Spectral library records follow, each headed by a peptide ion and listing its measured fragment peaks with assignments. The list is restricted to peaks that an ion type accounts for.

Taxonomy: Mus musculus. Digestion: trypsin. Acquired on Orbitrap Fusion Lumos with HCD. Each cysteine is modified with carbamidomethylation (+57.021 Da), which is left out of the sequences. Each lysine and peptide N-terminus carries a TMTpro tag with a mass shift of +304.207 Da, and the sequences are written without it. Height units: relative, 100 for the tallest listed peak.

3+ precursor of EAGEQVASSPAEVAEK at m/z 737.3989
(101.071, 5) = Imm-Q
(102.055, 4) = Imm-E
(141.102, 9) = internal-PA-CO
(169.097, 22) = internal-PA
(187.071, 7) = internal-GE
(201.087, 5) = internal-AE
(256.129, 5) = internal-SPA
(258.108, 4) = internal-EQ
(298.140, 43) = internal-PAE
(305.215, 23) = whole tag
(385.171, 9) = internal-SPAE
(397.209, 13) = internal-PAEV
(434.257, 22) = b1
(451.320, 65) = y1
(468.245, 4) = internal-PAEVA
(505.294, 29) = b2
(524.305, 5) = y7++
(562.313, 22) = b3
(562.354, 5) = y2-H2O
(580.363, 45) = y2
(651.400, 84) = y3
(691.359, 42) = b4
(750.469, 29) = y4
(791.423, 8) = a5
(819.418, 100) = b5
(879.511, 13) = y5
(890.490, 6) = a6
(918.486, 37) = b6
(950.547, 8) = y6
(989.521, 33) = b7
(1047.602, 34) = y7
(1058.543, 8) = b8-H2O
(1076.555, 18) = b8
(1134.629, 6) = y8
(1135.595, 4) = a9
(1145.576, 25) = b9-H2O
(1163.588, 16) = b9
(1221.661, 5) = y9
Posterior probability: 99%

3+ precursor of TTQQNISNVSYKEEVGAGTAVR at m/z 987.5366
(175.119, 72) = y1
(305.215, 33) = whole tag
(328.199, 11) = y3-NH3
(345.225, 10) = y3
(378.267, 11) = a1
(406.262, 52) = b1
(489.301, 17) = b2-H2O
(503.296, 17) = y5
(507.311, 45) = b2
(574.330, 16) = y6
(607.376, 12) = a3
(631.354, 81) = y7
(635.369, 69) = b3
(730.422, 70) = y8
(735.435, 13) = a4
(763.428, 56) = b4
(835.955, 24) = y13++
(849.474, 13) = a5
(859.465, 46) = y9
(860.450, 21) = b5-NH3
(877.471, 100) = b5
(885.489, 14) = y14++
(942.510, 13) = y15++
(962.561, 10) = a6
(970.494, 9) = y10-H2O
(981.865, 29) = p-NH3+++
(990.556, 42) = b6
(1077.596, 23) = b7
(1163.620, 11) = y19++
(1191.635, 17) = b8
(1290.692, 22) = b9
(1359.724, 9) = b10-H2O
(1420.816, 18) = y11
(1583.871, 15) = y12
(1670.905, 35) = y13
(1884.017, 12) = y15
(1971.047, 18) = y16
Posterior probability: 99%

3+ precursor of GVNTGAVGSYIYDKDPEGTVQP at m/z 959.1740
(101.071, 5) = Imm-Q
(116.071, 23) = y1
(136.076, 43) = Imm-Y
(226.119, 65) = y2-H2O
(227.103, 70) = y2-NH3
(228.134, 15) = internal-VQ
(244.129, 12) = y2
(284.124, 9) = internal-PEG
(290.114, 5) = internal-GSY-H2O
(305.214, 17) = whole tag
(308.125, 4) = internal-GSY
(362.236, 12) = b1
(385.171, 8) = internal-PEGT
(433.310, 7) = a2
(461.304, 17) = b2
(484.241, 5) = y5-NH3
(548.337, 22) = internal-DK
(575.349, 17) = b3
(612.298, 11) = y6-H2O
(663.363, 18) = internal-DKD
(676.395, 12) = b4
(711.400, 5) = internal-YDK
(733.416, 31) = b5
(776.462, 12) = a6
(804.454, 100) = b6
(826.427, 34) = internal-YDKD
(903.523, 33) = b7
(1017.565, 7) = b14++
(1018.061, 10) = b14++ 13C
(1029.566, 26) = b9-H2O
(1047.578, 16) = b9
(1075.076, 25) = b15++
(1075.576, 40) = b15++ 13C
(1192.620, 8) = b10-H2O
(1193.609, 6) = b10-NH3
(1210.640, 14) = b10
(1258.644, 5) = b19-NH3++
(1323.722, 5) = b11
(1324.723, 6) = b11 13C
Posterior probability: 99%

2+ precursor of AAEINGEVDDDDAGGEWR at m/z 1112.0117
(175.118, 18) = y1
(305.216, 16) = whole tag
(344.173, 21) = y2-NH3
(348.257, 21) = a1
(361.198, 37) = y2
(376.252, 40) = b1
(447.290, 14) = b2
(576.331, 48) = b3
(675.321, 100) = y6
(689.418, 11) = b4
(790.349, 42) = y7
(803.456, 12) = b5
(905.375, 50) = y8
(989.519, 13) = b7
(1020.404, 32) = y9
(1135.434, 10) = y10
(1234.512, 13) = y11
(1420.546, 9) = y13
Posterior probability: 99%

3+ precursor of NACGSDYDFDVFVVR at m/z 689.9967
(120.081, 51) = Imm-F
(136.076, 100) = Imm-Y
(175.119, 63) = y1
(235.108, 14) = internal-DF-CO
(247.144, 17) = internal-VF
(251.103, 29) = internal-DY-CO
(263.103, 17) = internal-DF
(274.187, 19) = y2
(279.098, 20) = internal-DY
(305.215, 13) = whole tag
(362.171, 13) = internal-FDV
(373.256, 25) = y3
(419.258, 78) = b1
(462.298, 17) = a2
(490.295, 77) = b2
(520.325, 59) = y4
(619.393, 68) = y5
(622.333, 13) = a3
(650.326, 63) = b3
(707.345, 19) = b4
(734.420, 57) = y6
(794.378, 16) = b5
(881.489, 63) = y7
(909.407, 76) = b6
(996.516, 72) = y8
(1159.578, 21) = y9
(1187.496, 15) = b8
(1274.603, 10) = y10
Posterior probability: 99%